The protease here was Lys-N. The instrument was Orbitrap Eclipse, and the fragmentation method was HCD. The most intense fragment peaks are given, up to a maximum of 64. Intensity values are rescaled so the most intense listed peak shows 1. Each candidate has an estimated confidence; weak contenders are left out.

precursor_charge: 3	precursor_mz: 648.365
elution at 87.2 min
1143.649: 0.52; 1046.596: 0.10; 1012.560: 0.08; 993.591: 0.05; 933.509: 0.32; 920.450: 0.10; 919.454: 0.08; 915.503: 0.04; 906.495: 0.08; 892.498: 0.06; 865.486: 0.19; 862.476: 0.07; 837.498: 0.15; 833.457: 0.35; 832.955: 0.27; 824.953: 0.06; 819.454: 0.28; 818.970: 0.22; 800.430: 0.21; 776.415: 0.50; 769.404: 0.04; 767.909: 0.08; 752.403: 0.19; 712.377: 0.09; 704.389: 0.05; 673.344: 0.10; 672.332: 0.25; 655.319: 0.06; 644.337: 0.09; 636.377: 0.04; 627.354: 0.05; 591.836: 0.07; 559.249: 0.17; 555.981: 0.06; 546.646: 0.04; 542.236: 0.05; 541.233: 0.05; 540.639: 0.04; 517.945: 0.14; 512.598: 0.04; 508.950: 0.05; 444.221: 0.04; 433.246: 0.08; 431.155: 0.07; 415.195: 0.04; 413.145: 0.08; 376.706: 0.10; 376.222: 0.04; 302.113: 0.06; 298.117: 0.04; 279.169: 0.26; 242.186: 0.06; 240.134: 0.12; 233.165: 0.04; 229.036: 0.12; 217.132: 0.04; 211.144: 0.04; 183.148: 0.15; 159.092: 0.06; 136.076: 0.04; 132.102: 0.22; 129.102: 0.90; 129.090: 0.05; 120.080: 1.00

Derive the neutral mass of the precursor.
From (m/z − 1.00728) × 3 we get 1942.073 Da.

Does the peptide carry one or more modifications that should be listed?
None to report.

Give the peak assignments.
{"120.080": "immonium F", "1143.649": "y10", "776.415": "b13 2+", "833.457": "b14 2+ M+1", "933.509": "y8", "832.955": "b14 2+", "279.169": "y2", "672.332": "b5", "132.102": "y1", "800.430": "b6", "559.249": "b4", "183.148": "internal PI-CO", "240.134": "b2-H2O", "1046.596": "y9", "712.377": "b12 2+", "644.337": "a5", "906.495": "b15 2+", "767.909": "b13-NH3 2+", "413.145": "internal EWD-H2O", "862.476": "y7", "431.155": "internal EWD", "242.186": "internal LK", "159.092": "immonium W", "302.113": "internal WD", "541.233": "b4-H2O", "915.503": "y8-H2O", "444.221": "b3", "415.195": "internal WDL", "211.144": "internal PI", "636.377": "y11 2+"}

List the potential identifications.
KEWDLKPIADRAQIFL - very strong

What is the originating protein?
Delta-1-pyrroline-5-carboxylate dehydrogenase, mitochondrial (ALDH4A1, P30038), residues 114 to 129.